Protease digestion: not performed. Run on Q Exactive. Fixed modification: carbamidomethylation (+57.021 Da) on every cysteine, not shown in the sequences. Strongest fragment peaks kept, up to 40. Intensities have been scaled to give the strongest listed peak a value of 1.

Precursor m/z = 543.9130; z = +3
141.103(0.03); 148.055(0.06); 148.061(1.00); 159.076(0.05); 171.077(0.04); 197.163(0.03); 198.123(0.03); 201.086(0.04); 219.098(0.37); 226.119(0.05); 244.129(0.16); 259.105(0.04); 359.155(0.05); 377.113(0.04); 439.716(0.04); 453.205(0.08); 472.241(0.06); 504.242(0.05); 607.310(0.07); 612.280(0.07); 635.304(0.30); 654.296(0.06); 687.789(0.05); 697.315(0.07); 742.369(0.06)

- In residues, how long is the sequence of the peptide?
  15 residues.

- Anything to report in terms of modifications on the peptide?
  Modifications to report: none.

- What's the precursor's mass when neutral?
  It is 1628.717 Da, since (m/z − 1.00728) × 3 gives that value.

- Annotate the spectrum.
  148.061 [y1]; 159.076 [internal SA]; 171.077 [b3-H2O^2]; 201.086 [y2-H2O]; 219.098 [y2]; 226.119 [b2-H2O]; 244.129 [b2]; 259.105 [internal SGN]; 359.155 [b3]; 439.716 [b7^2]; 472.241 [b4]; 607.310 [a5]; 612.280 [b11^2]; 635.304 [b5]; 654.296 [b12-NH3^2]; 697.315 [b13-H2O^2]

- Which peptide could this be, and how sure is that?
  KDDLYKDSSGNTSAE
Conf.: almost certain

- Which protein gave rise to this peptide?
  Trans-Golgi network integral membrane protein 1 (Tgoln1, Q62313, Mus musculus), residues 283 to 297; the same sequence is also encoded elsewhere (other genes: 1).